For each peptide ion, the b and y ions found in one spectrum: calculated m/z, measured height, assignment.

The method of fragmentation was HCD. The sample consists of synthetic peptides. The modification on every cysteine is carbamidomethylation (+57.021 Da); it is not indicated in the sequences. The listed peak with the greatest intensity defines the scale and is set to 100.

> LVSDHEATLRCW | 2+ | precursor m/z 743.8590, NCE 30
peak 205.0972 5 (y1); peak 213.1598 23 (b2); peak 300.1918 4 (b3); peak 365.1278 13 (y2); peak 415.2187 5 (b4); peak 521.2289 17 (y3);
peak 536.7533 60 (y8^2+); peak 552.2776 19 (b5); peak 561.7988 9 (b10^2+); peak 594.2667 20 (y9^2+); peak 634.3130 14 (y4); peak 637.7828 100 (y10^2+);
peak 641.8141 13 (b11^2+); peak 681.3203 22 (b6); peak 687.3170 37 (y11^2+); peak 735.3607 55 (y5); peak 752.3574 10 (b7); peak 806.3978 68 (y6);
peak 853.4050 5 (b8); peak 935.4404 55 (y7); peak 966.4891 3 (b9); peak 1072.4993 24 (y8); peak 1122.5902 4 (b10); peak 1187.5262 10 (y9);
peak 1274.5582 37 (y10); peak 1373.6267 2 (y11)

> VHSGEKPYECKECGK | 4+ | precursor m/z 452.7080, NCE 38
peak 147.1128 43 (y1); peak 204.1343 47 (y2); peak 237.1346 100 (b2); peak 324.1666 10 (b3); peak 364.1649 70 (y3); peak 390.8354 20 (y9^3+);
peak 391.1702 40 (y6^2+); peak 493.2075 52 (y4); peak 510.2307 10 (b5); peak 537.2231 26 (y8^2+); peak 585.7495 50 (y9^2+); peak 621.3025 27 (y5);
peak 649.7970 12 (y10^2+); peak 781.3331 42 (y6); peak 910.3757 50 (y7); peak 1073.4391 37 (y8); peak 1170.4918 11 (y9)

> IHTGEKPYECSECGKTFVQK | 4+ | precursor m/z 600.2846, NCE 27
peak 147.1128 8 (y1); peak 251.1503 45 (b2); peak 275.1714 2 (y2); peak 352.1979 6 (b3); peak 484.2551 6 (y8^2+); peak 578.2605 11 (y14^3+);
peak 592.2924 4 (y10^2+); peak 620.9588 2 (y15^3+); peak 622.3559 6 (y5); peak 672.3077 4 (y11^2+); peak 675.6329 2 (b17^3+); peak 682.9802 11 (y17^3+);
peak 708.6557 4 (b18^3+); peak 716.3141 4 (b12^2+); peak 716.6627 100 (y18^3+); peak 736.8290 4 (y12^2+); peak 762.3490 4 (y19^3+); peak 818.3607 4 (y13^2+);
peak 866.8871 13 (y14^2+)

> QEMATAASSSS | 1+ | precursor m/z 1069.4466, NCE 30
peak 258.1085 100 (b2); peak 389.1489 88 (b3); peak 460.1860 43 (b4); peak 561.2337 43 (b5); peak 632.2708 69 (b6)

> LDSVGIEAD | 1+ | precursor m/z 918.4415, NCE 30
peak 134.0448 39 (y1); peak 205.0819 17 (y2); peak 229.1183 48 (b2); peak 316.1503 83 (b3); peak 334.1245 32 (y3); peak 447.2086 10 (y4);
peak 472.2402 100 (b5); peak 585.3243 22 (b6); peak 714.3668 11 (b7); peak 785.4039 11 (b8)

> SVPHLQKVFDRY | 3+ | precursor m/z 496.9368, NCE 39
peak 182.0812 74 (y1); peak 187.1077 25 (b2); peak 338.1823 65 (y2); peak 414.2242 5 (y6^2+); peak 421.2194 3 (b4); peak 453.2092 22 (y3);
peak 478.2534 3 (y7^2+); peak 534.7955 6 (y8^2+); peak 600.2776 100 (y4); peak 603.3250 63 (y9^2+); peak 651.8513 25 (y10^2+); peak 699.3461 52 (y5);
peak 827.4410 43 (y6); peak 955.4996 63 (y7); peak 1068.5836 71 (y8); peak 1205.6426 5 (y9)

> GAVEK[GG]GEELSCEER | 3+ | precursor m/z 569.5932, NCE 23
peak 129.0659 9 (b2); peak 175.1190 4 (y1); peak 228.1343 19 (b3); peak 297.1210 9 (y4^2+); peak 304.1616 7 (y2); peak 340.6371 24 (y5^2+);
peak 357.1768 10 (b4); peak 393.1931 3 (b7^2+); peak 397.1791 15 (y6^2+); peak 433.2041 13 (y3); peak 457.7143 10 (b8^2+); peak 461.7004 5 (y7^2+);
peak 514.2563 10 (b9^2+); peak 526.2217 2 (y8^2+); peak 554.7324 11 (y9^2+); peak 557.7724 9 (b10^2+); peak 593.2348 45 (y4); peak 599.3148 16 (b5);
peak 656.3362 4 (b6); peak 675.8013 45 (y10^2+); peak 680.2668 100 (y5); peak 740.3226 72 (y11^2+); peak 785.3788 10 (b7); peak 789.8569 54 (y12^2+);
peak 793.3509 25 (y6); peak 914.4214 41 (b8); peak 922.3935 10 (y7); peak 1027.5055 9 (b9); peak 1108.4575 8 (y9); peak 1114.5375 2 (b10)

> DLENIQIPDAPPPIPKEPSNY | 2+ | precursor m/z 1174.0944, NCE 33
peak 229.1183 38 (b2); peak 296.1241 9 (y2); peak 358.1609 40 (b3); peak 383.1561 3 (y3); peak 472.2038 100 (b4); peak 480.2089 54 (y4);
peak 585.2878 98 (b5); peak 619.8244 8 (y11^2+); peak 713.3464 37 (b6); peak 737.3464 3 (y6); peak 761.3828 4 (y14^2+); peak 817.9249 1 (y15^2+);
peak 826.4305 26 (b7); peak 834.3992 84 (y7); peak 1044.5360 8 (y9); peak 1109.5474 3 (b10); peak 1141.5887 23 (y10); peak 1238.6416 47 (y11);
peak 1309.6787 10 (y12); peak 1521.7584 1 (y14)

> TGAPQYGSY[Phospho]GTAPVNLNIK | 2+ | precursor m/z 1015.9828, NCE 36
peak 147.1128 21 (y1); peak 159.0764 17 (b2); peak 230.1135 9 (b3); peak 260.1969 17 (y2); peak 327.1663 9 (b4); peak 374.2398 40 (y3);
peak 455.2249 10 (b5); peak 487.3239 25 (y4); peak 601.3668 48 (y5); peak 618.2882 3 (b6); peak 700.4352 7 (y6); peak 797.4880 100 (y7);
peak 868.5251 25 (y8); peak 901.4297 12 (y16^2+); peak 969.5728 8 (y9); peak 1005.3713 19 (b9); peak 1026.5942 22 (y10); peak 1269.6239 7 (y11);
peak 1356.6559 7 (y12); peak 1413.6774 21 (y13); peak 1576.7407 11 (y14)